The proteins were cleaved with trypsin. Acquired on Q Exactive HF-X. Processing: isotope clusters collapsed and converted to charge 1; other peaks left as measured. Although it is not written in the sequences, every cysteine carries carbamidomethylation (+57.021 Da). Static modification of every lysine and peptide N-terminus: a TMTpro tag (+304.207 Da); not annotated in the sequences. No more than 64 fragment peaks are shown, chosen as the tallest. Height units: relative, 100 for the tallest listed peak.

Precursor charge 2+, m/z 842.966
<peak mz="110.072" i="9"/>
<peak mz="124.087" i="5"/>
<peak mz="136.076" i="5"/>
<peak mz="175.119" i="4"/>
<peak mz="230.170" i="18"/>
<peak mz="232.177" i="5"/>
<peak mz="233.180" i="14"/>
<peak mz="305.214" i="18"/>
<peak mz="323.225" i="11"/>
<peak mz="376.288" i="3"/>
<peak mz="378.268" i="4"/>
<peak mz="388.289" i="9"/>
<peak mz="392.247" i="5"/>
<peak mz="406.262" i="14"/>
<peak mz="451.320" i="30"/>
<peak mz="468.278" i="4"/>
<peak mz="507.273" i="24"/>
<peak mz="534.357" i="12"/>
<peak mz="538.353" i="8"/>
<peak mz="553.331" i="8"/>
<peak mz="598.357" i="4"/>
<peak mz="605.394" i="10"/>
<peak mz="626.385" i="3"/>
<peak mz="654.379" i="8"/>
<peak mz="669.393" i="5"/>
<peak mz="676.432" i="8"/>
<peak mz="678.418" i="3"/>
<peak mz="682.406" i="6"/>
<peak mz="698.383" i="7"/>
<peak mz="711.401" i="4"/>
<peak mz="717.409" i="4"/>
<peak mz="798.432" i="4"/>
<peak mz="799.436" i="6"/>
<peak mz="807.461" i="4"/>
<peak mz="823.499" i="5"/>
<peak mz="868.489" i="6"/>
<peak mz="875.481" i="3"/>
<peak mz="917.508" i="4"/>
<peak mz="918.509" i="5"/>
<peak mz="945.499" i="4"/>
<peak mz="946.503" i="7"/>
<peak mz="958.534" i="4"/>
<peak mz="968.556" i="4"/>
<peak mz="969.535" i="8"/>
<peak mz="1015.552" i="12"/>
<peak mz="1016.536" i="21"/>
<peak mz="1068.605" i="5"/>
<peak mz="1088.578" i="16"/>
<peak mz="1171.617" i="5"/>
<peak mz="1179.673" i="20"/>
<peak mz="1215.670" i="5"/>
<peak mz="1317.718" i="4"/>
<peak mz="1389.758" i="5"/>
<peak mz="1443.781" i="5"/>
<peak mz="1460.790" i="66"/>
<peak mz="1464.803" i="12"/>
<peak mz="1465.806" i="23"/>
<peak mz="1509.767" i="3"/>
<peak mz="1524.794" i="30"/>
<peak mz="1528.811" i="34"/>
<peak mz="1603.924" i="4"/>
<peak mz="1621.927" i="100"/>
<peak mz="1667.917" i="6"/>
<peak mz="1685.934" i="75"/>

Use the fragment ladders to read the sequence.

Charge 2+ and m/z 842.966 put the neutral mass of the precursor at 1683.917 Da.

Series: y; read from: C-terminus; start: water plus a proton (19.018):
y1 451.320: +432.302 = K(+304.21)
y2 598.357: +147.037 = M(+15.99)
y3 669.393: +71.036 = A
Last y -> MH+ (whole peptide): 1015.53 = a stretch of undetermined residues

Take a proton (1.007) as the start and read the b series from the N-terminus:
b1 406.262: +405.255 = T with the terminal +304.21
b2 553.331: +147.069 = F
b3 654.379: +101.048 = T
b4 711.401: +57.022 = G
b5 798.432: +87.031 = S
b6 945.499: +147.067 = F
b7 1016.536: +71.037 = A
Whole peptide (MH+, less water) minus the last b ion: 650.38 = a stretch of undetermined residues

We match the spectrum to TFTGSFAAM(ox)K, calculated mass 1683.915 Da.

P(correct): 0.99
Peak identities:
cleaved tag: 305.214
a1: 378.268
b1: 406.262
y1: 451.320
y7-H2O++: 507.273
y2-CH4SO: 534.357
b2: 553.331
y2: 598.357
y3-CH4SO: 605.394
a3: 626.385
b3: 654.379
y3: 669.393
y4-CH4SO: 676.432
b4: 711.401
b5: 798.432
y5-CH4SO: 823.499
a6: 917.508
b6: 945.499
b7: 1016.536
y8-CH4SO: 1068.605
y9-CH4SO: 1215.670